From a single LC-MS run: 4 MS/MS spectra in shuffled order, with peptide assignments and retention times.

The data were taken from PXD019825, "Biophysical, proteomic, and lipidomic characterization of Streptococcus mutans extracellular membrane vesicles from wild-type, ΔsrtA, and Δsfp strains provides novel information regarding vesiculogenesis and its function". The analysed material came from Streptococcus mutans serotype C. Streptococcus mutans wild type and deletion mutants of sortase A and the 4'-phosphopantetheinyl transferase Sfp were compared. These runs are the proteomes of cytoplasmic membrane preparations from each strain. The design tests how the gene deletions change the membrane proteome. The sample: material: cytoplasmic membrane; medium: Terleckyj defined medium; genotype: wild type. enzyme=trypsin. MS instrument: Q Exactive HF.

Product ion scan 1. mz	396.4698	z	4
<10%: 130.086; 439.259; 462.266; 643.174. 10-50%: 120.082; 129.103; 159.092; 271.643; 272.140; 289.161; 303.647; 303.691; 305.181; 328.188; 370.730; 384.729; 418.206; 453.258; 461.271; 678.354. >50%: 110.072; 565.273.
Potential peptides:
1. RRGGDILHLFENR (confidence 99%)
Labelled peaks: {"imm. H": 110.072, "y4": 565.273, "b5²⁺": 271.643, "b7²⁺": 384.729, "y5": 678.354, "y2": 289.161, "b8²⁺": 453.258, "b6²⁺": 328.188, "y2-NH3": 272.140, "y3": 418.206, "imm. F": 120.082}
tR = 50.5 min

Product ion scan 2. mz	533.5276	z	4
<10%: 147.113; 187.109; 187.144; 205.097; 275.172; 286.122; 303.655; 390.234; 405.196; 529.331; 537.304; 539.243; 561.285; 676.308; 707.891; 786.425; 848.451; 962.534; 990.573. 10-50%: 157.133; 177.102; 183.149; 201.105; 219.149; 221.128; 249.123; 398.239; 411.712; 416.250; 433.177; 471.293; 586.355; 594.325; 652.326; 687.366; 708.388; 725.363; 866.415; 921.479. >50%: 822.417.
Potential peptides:
1. KSVTIGFDNTFVPMGFKDK (confidence 99%)
Labelled peaks: {"y7": 822.417, "y5": 594.325, "y7²⁺": 411.712, "internal-GF-CO": 177.102, "y6": 725.363, "b4-H2O": 398.239, "b6": 586.355, "y8": 921.479, "b4": 416.250, "internal-TF": 249.123, "internal-TF-CO": 221.128, "b5": 529.331, "y3": 390.234, "internal-GF": 205.097, "internal-PMGFK": 561.285, "internal-PMG": 286.122, "internal-PMGFKD": 676.308, "y1": 147.113, "b8": 848.451, "y4": 537.304, "y3-NH3²⁺": 187.109}
tR = 76.1 min

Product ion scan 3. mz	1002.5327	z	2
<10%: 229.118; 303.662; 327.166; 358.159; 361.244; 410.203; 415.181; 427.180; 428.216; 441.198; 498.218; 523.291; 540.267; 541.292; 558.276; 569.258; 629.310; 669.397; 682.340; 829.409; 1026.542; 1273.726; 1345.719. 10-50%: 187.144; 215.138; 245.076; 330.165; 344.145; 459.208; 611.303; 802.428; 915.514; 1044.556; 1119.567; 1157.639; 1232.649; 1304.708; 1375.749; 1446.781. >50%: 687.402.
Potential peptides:
1. TIDEVAAFLEIDPTQTIK (confidence 99%)
Labelled peaks: {"y6": 687.402, "y11": 1304.708, "y10": 1157.639, "y9": 1044.556, "y7": 802.428, "y13": 1446.781, "a2": 187.144, "b3": 330.165, "y12": 1375.749, "internal-DE": 245.076, "b4": 459.208, "y8": 915.514, "internal-DEV": 344.145, "b6-H2O": 611.303, "b2": 215.138, "b7-H2O": 682.340, "y6-H2O": 669.397, "y3": 361.244, "b5-H2O": 540.267, "internal-ID": 229.118, "internal-DEVA": 415.181, "internal-IDE": 358.159, "internal-PTQT": 428.216, "b6": 629.310, "internal-PTQ": 327.166, "b5": 558.276, "y9-H2O": 1026.542, "b4-H2O": 441.198, "b8-H2O": 829.409}
tR = 120.7 min

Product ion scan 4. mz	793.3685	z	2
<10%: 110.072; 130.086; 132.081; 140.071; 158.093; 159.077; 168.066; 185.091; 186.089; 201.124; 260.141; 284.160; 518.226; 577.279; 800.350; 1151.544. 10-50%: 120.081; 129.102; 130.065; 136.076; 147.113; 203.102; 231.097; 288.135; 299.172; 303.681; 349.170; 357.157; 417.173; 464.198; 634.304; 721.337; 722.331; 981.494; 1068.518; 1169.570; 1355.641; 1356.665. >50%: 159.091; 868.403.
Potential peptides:
1. TEWTSIFSGLDSDK (confidence 90%)
Labelled peaks: {"imm. W": 159.091, "y8": 868.403, "y10": 1068.518, "imm. F": 120.081, "y7": 721.337, "y11": 1169.570, "b2": 231.097, "a2": 203.102, "y1-H2O": 129.102, "y6": 634.304, "y9": 981.494, "y4": 464.198, "y3": 349.170, "b3": 417.173, "y1": 147.113, "y12": 1355.641, "internal-WT": 288.135, "internal-SI": 201.124, "y1-NH3": 130.086, "internal-WT-CO": 260.141, "y5": 577.279, "b4": 518.226, "y11-H2O": 1151.544}
tR = 102.3 min